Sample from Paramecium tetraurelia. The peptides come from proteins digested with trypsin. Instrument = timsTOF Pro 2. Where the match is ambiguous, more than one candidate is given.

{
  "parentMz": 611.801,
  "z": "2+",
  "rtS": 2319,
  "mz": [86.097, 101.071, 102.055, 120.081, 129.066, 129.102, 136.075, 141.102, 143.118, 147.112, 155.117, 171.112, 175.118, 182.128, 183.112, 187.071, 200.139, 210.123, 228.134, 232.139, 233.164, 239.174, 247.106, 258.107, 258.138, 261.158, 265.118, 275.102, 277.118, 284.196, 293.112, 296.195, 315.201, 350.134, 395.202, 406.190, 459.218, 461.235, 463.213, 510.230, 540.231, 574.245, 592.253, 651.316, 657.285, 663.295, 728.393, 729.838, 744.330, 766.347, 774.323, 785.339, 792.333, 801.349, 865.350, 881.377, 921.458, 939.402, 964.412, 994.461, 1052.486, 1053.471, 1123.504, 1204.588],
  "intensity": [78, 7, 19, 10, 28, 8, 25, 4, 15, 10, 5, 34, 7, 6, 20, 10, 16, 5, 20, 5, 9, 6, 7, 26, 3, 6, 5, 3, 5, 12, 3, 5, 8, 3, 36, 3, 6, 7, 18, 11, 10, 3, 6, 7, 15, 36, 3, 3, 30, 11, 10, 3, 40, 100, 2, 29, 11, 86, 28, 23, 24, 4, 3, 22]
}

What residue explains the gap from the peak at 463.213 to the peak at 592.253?
Delta = 129.040; match: glutamate (E) (residue mass 129.043).

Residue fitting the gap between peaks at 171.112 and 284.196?
Peak-to-peak difference 113.084; matches leucine or isoleucine (L/I), residue mass 113.084.

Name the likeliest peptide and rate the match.
VAIFEAEGGSDK (0.99)

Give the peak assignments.
  86.097 imm L/I
  102.055 imm E
  120.081 imm F
  129.102 y(1)-H2O
  143.118 a(2)
  147.112 y(1)
  171.112 b(2)
  258.107 internal AEG
  284.196 b(3)
  406.190 y(4)
  461.235 internal AIFE
  463.213 y(5)
  574.245 y(6)-H2O
  592.253 y(6)
  663.295 y(7)
  774.323 y(8)-H2O
  792.333 y(8)
  939.402 y(9)
  1052.486 y(10)

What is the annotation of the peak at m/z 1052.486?
That peak, m/z 1052.486, is y(10): the last 10 residues (IFEAEGGSDK), charge 1+.